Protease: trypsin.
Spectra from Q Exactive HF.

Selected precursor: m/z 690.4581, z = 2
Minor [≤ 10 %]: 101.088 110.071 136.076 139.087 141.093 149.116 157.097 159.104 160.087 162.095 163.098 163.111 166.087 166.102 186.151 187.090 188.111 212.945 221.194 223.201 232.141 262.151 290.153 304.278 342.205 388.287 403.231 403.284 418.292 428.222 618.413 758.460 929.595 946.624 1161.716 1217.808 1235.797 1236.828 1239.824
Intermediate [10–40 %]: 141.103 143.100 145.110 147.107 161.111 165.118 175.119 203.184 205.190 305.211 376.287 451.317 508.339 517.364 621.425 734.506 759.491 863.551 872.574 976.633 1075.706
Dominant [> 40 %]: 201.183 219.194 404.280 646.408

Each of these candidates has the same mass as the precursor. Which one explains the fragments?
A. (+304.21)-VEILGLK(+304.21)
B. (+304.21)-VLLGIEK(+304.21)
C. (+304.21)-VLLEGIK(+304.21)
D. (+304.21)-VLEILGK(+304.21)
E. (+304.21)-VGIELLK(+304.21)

Answer D: (+304.21)-VLEILGK(+304.21).

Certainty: 0.95
Labelled peaks: tag ion 305.211, a(1) 376.287, b(1) 404.280, y(1) 451.317, y(2) 508.339, b(2) 517.364, a(3) 618.413, y(3) 621.425, b(3) 646.408, y(4) 734.506, b(4) 759.491, y(5) 863.551, b(5) 872.574, b(6) 929.595, y(6) 976.633